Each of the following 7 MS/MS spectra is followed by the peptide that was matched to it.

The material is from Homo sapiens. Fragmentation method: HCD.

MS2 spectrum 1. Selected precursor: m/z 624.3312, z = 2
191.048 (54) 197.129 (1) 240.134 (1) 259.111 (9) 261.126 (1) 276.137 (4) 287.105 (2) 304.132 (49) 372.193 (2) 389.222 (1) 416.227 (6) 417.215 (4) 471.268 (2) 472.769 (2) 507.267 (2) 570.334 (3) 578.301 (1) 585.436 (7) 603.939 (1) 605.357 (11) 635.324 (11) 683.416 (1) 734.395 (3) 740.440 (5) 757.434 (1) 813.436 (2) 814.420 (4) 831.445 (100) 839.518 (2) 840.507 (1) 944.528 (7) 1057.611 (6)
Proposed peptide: [Carbamyl]-M[Oxidation]ILPVGAANFR
Reliability: 99%
Could also be: n/a
Modifications: carbamylation on the N-terminus and oxidation on M1
Monoisotopic mass: 1246.6492 Da
Explained intensity: 83%
Cleavages seen: 7 of 10
Protein: Alpha-enolase (ENO1, P06733)
Peaks accounted for:
ion	m/z
b1	191.048
internal PV	197.129
b2-CH4SO	240.134
a2	276.137
b2	304.132
a3	389.222
y8(2+)	416.227
b3	417.215
y9(2+)	472.769
y4	507.267
y5	578.301
y6	635.324
y7	734.395
y8-NH3	814.420
y8	831.445
y9	944.528
y10	1057.611

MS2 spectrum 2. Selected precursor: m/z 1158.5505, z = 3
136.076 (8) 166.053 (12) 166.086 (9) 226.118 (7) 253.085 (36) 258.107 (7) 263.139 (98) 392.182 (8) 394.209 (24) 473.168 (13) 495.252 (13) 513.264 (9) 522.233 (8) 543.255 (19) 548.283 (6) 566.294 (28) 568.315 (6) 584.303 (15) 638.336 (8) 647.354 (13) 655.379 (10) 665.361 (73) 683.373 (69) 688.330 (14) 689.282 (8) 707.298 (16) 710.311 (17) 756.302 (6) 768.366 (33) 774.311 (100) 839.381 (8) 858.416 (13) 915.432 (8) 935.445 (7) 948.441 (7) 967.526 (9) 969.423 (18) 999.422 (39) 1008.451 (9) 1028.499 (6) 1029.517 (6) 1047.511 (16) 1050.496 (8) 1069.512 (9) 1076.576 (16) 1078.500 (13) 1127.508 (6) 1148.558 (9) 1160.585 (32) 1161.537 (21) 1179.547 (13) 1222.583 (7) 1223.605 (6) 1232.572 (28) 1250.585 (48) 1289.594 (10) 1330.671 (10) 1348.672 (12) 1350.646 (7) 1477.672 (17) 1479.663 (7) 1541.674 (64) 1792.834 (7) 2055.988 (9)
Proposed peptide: TAGPSVAVPPQAPFGYGYTAPPYGQPQPGFGYSM[Oxidation]
Reliability: 90%
Could also be: n/a
Modifications: oxidation on M34
Monoisotopic mass: 3472.6074 Da
Explained intensity: 50%
Cleavages seen: 10 of 33
Protein: Clathrin heavy chain 1 (CLTC, Q00610)
Peaks accounted for:
ion	m/z
immonium Y	136.076
y1	166.053
internal PQ	226.118
y2	253.085
internal PPQA	394.209
y4	473.168
b6-H2O	495.252
b6	513.264
internal PFGYG	522.233
internal PPYGQ	543.255
b7-H2O	566.294
b7	584.303
a8	655.379
b8-H2O	665.361
b8	683.373
y7-CH4SO	710.311
y7-H2O	756.302
y7	774.311
y9	999.422
b12	1076.576
y14-CH4SO	1477.672
y14	1541.674

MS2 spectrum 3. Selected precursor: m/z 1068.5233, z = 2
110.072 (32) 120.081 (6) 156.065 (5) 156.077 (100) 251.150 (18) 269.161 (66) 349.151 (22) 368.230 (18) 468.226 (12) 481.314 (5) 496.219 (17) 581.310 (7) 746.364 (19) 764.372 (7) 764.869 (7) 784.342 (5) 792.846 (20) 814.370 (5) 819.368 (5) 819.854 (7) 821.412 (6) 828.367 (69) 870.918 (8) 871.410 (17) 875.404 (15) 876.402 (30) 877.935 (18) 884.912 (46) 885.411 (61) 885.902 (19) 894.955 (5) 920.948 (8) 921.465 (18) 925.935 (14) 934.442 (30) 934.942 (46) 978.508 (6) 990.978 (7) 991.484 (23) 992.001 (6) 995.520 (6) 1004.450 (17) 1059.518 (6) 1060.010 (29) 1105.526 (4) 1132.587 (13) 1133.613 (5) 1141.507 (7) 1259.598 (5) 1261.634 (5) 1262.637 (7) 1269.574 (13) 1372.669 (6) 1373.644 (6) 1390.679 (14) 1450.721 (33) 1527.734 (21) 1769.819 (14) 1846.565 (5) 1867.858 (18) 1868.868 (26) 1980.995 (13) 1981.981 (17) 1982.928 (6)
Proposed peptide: FSNFIHEEHQSNGGALVLH
Reliability: 99%
Could also be: n/a
Modifications: none
Monoisotopic mass: 2135.0185 Da
Explained intensity: 78%
Cleavages seen: 13 of 18
Protein: Lysine-specific demethylase 9 (RSBN1, Q5VWQ0)
Peaks accounted for:
ion	m/z
immonium H	110.072
immonium F	120.081
y1	156.077
y2-H2O	251.150
y2	269.161
b3	349.151
y3	368.230
a4	468.226
y4	481.314
b4	496.219
b6	746.364
y14(2+)	764.372
y14(2+) 13C	764.869
b14-NH3(2+)	784.342
b14(2+)	792.846
b15-H2O(2+)	819.368
b15-NH3(2+)	819.854
b15(2+)	828.367
b7	875.404
b16-NH3(2+)	876.402
b16(2+)	884.912
b16(2+) 13C	885.411
b17-NH3(2+)	925.935
b17(2+)	934.442
b17(2+) 13C	934.942
y10-NH3	978.508
b18(2+)	990.978
y10	995.520
b8	1004.450
precursor-H2O(2+)	1059.518
precursor-NH3(2+)	1060.010
y11	1132.587
b9	1141.507
y12	1261.634
y12 13C	1262.637
b10	1269.574
y13-H2O	1372.669
y13-NH3	1373.644
y13	1390.679
y14	1527.734
b17	1867.858
b17 13C	1868.868

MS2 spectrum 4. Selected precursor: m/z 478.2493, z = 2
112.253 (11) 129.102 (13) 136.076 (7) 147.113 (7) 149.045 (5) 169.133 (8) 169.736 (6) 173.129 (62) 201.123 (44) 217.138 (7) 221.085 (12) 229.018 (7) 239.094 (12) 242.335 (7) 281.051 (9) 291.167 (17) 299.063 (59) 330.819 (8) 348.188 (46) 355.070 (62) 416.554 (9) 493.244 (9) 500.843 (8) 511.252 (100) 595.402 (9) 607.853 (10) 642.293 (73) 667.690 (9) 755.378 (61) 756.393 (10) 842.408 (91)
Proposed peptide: ISLMYGGSK
Reliability: 99%
Could also be: n/a
Modifications: none
Monoisotopic mass: 954.4845 Da
Explained intensity: 66%
Cleavages seen: 7 of 8
Protein: Src-like-adapter (SLA, Q13239)
Peaks accounted for:
ion	m/z
y1-H2O	129.102
immonium Y	136.076
y1	147.113
a2	173.129
b2	201.123
y3	291.167
y4	348.188
y5-H2O	493.244
y5	511.252
y6	642.293
y7	755.378
y8	842.408

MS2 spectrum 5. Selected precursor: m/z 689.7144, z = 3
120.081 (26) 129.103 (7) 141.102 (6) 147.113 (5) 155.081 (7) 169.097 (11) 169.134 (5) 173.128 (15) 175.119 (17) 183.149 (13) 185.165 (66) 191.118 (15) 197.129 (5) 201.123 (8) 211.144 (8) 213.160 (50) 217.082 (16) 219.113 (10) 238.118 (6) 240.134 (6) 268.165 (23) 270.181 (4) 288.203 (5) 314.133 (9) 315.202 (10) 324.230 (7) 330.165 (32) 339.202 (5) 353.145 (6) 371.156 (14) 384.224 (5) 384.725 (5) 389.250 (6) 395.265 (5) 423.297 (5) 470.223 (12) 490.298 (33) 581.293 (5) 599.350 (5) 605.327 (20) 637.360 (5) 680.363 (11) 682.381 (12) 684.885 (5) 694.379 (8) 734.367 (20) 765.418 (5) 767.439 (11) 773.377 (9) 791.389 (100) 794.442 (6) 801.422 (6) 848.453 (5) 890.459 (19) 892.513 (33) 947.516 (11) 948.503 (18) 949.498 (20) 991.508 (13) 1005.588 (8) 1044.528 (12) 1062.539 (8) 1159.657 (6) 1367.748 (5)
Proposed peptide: IVVGPTDPILATVGEN[Deamidated]TTLR
Reliability: 99%
Could also be: n/a
Modifications: deamidation on N16
Monoisotopic mass: 2066.1259 Da
Explained intensity: 63%
Cleavages seen: 14 of 19
Protein: Butyrophilin subfamily 2 member A1 (BTN2A1, Q7KYR7)
Peaks accounted for:
ion	m/z
internal GP	155.081
internal TV-CO	173.128
y1	175.119
internal PI-CO	183.149
a2	185.165
internal TV	201.123
internal PI	211.144
b2	213.160
internal TD	217.082
y2	288.203
internal PTD	314.133
internal PIL	324.230
internal GPTD	371.156
y3	389.250
internal PILA	395.265
y4	490.298
y5	605.327
internal PTDPIL	637.360
b7	682.381
y6	734.367
y7-H2O	773.377
y7	791.389
y15(2+)	801.422
y8	890.459
b9	892.513
y9	991.508
b10	1005.588
y10-H2O	1044.528
y10	1062.539
y13-H2O	1367.748

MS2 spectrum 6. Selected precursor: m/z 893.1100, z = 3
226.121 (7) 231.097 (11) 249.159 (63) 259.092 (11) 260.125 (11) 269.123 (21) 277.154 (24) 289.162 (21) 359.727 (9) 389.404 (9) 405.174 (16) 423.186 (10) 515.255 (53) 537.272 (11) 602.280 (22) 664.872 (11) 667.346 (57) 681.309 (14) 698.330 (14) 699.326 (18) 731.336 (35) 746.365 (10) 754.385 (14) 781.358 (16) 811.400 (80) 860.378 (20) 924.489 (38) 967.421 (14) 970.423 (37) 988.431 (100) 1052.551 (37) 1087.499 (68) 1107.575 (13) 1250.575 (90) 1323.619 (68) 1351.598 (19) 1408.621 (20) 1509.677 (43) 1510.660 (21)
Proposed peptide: [Carbamyl]-GKSALVHRYLTGTYVQEESPEGGR
Reliability: 90%
Could also be: n/a
Modifications: carbamylation on the N-terminus
Monoisotopic mass: 2676.3256 Da
Explained intensity: 57%
Cleavages seen: 11 of 23
Peaks accounted for:
ion	m/z
internal EE-CO	231.097
internal YL-CO	249.159
internal EE	259.092
internal TGT	260.125
internal YL	277.154
y3	289.162
internal TGTY	423.186
y5	515.255
y6	602.280
y7	731.336
y8	860.378
y9-H2O	970.423
y9	988.431
y10	1087.499
y11	1250.575
y12	1351.598
y13	1408.621
y14	1509.677

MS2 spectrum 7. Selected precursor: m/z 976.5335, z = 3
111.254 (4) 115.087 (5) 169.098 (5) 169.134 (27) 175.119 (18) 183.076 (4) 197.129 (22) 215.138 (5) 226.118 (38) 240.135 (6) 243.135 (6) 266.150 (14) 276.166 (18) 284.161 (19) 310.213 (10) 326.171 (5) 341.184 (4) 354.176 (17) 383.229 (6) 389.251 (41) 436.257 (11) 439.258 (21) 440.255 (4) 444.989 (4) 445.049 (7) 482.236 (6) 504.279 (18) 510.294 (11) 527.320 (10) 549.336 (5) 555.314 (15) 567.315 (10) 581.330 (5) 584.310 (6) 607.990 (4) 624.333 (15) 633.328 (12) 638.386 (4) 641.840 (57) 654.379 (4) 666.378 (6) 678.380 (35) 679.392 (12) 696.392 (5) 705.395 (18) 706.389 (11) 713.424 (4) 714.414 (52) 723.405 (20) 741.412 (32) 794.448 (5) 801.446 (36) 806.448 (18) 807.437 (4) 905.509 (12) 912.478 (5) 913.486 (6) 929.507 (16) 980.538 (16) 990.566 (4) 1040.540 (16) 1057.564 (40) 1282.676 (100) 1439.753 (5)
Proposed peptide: VSPVSTGLPAAPVLEAGVPQQQSPLDLTR
Reliability: 90%
Could also be: n/a
Modifications: none
Monoisotopic mass: 2926.5764 Da
Explained intensity: 78%
Cleavages seen: 13 of 28
Protein: Tumor necrosis factor receptor superfamily member 3 (LTBR, P36941)
Peaks accounted for:
ion	m/z
b2-H2O	169.098
internal PV-CO	169.134
y1	175.119
internal PV	197.129
internal LT	215.138
internal PQ	226.118
internal PAA	240.135
internal LE	243.135
b3-H2O	266.150
y2	276.166
b3	284.161
internal PVL	310.213
internal PLD	326.171
internal PQQ	354.176
b4	383.229
y3	389.251
internal PAAPV	436.257
internal PVLE	439.258
internal PQQQ	482.236
y4	504.279
internal PVLEA	510.294
internal PAAPVL	549.336
internal PVSTGL	555.314
internal PVLEAG	567.315
y10-H2O(2+)	584.310
y11-NH3(2+)	633.328
y11(2+)	641.840
a8	713.424
y6	714.414
b8-H2O	723.405
b8	741.412
y7	801.446
y8-NH3	912.478
y8	929.507
b11	980.538
y9-NH3	1040.540
y9	1057.564
y11	1282.676